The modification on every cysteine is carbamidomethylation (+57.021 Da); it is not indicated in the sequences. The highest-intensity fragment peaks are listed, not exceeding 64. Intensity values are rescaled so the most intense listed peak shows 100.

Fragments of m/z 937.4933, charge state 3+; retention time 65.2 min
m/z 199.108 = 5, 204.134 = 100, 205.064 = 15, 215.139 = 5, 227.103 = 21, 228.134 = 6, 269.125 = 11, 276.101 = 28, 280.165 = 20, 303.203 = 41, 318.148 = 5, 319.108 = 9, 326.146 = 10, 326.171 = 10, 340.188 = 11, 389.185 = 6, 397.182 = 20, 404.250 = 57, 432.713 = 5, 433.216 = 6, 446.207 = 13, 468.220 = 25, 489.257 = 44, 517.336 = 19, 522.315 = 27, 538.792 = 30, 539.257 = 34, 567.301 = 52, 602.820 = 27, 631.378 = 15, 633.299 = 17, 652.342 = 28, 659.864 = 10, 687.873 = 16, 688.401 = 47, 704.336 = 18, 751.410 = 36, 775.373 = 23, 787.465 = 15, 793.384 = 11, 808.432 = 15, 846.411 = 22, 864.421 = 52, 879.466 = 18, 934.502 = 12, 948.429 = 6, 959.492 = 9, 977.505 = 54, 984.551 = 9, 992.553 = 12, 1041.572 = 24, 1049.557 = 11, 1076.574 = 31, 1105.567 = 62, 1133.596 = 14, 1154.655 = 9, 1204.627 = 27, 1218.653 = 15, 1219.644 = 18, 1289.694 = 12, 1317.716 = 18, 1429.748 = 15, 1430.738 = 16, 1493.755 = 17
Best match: EPVPGGGGAAALVGAIGM[+15.9949]ALGNM[+15.9949]VGNLTVGK, probable; PEVPGGGGAAALVGAIGM[+15.9949]ALGNM[+15.9949]VGNLTVGK, unlikely
Modifications: oxidation on M18 and oxidation on M23
Error: +4.1 ppm
Matched intensity: 66%
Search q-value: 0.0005
Neutral mass: 2809.458 Da
Stretches of unproven order: E1-P2, P4-A10, G17-M18, G21-N22, G30-K31
Identified fragments, taking the likeliest candidate: 199.108 a(2), 204.134 y(2), 205.064 int(GM[+15.9949]), 215.139 int(LT), 227.103 b(2), 228.134 int(NL), 269.125 int(PGGG), 276.101 int(GM[+15.9949]A), 303.203 y(3), 318.148 int(IGM[+15.9949]), 319.108 int(GNM[+15.9949]), 326.146 int(PGGGG), 326.171 b(3), 389.185 int(AIGM[+15.9949]), 397.182 int(PGGGGA), 404.250 y(4), 517.336 y(5), 631.378 y(6), 633.299 b(8)-H2O, 688.401 y(7), 704.336 b(9)-H2O, 775.373 b(10)-H2O, 787.465 y(8), 793.384 b(10), 846.411 b(11)-H2O, 864.421 b(11), 934.502 y(9), 959.492 b(12)-H2O, 977.505 b(12), 984.551 y(10)-CH4SO, 1041.572 y(11)-CH4SO, 1076.574 b(13), 1105.567 y(11), 1133.596 b(14), 1154.655 y(12)-CH4SO, 1204.627 b(15), 1218.653 y(12), 1289.694 y(13), 1317.716 b(16), 1429.748 y(15)-CH4SO, 1493.755 y(15)

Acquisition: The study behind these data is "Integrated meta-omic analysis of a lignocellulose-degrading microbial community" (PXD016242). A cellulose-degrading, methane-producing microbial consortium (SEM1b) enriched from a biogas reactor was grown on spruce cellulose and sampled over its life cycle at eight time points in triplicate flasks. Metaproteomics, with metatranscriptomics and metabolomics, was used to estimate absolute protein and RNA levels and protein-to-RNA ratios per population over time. Sample details: organism: SEM1b microbial consortium (Ruminiclostridium thermocellum, Coprothermobacter proteolyticus, Methanothermobacter thermautotrophicus and others); material: cells from culture; medium: spruce cellulose medium; time: 13 h. The proteins had been digested by trypsin. Mass spectrometer Q Exactive, fragmentation HCD.